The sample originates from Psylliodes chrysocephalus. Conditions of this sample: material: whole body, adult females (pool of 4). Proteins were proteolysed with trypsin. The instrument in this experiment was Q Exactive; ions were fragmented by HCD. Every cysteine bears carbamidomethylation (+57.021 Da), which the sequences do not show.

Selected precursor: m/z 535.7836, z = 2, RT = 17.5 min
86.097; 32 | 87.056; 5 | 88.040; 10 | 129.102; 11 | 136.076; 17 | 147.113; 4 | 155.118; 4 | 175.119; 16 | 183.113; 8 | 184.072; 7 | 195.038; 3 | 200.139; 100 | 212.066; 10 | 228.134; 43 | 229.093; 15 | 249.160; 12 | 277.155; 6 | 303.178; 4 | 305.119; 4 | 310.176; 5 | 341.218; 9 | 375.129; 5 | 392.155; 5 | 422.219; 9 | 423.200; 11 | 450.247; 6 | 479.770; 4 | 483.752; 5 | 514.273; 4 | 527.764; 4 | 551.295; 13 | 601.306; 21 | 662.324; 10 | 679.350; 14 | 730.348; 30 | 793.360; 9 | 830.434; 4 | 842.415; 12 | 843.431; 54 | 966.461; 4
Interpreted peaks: 86.097 = imm L/I, 87.056 = a1, 175.119 = y1, 200.139 = a2, 228.134 = b2, 341.218 = b3, 422.219 = y7^2+, 514.273 = y4, 601.306 = y5, 730.348 = y6, 843.431 = y7
Interpretation: NILESTTHR
Probability: 0.99
PTMs: none | Molecular formula: C44H75N15O16 | Monoisotopic mass: 1069.5516 Da | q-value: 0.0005 | Protein's organism: Psylliodes chrysocephalus | Neutral mass: 1069.553 Da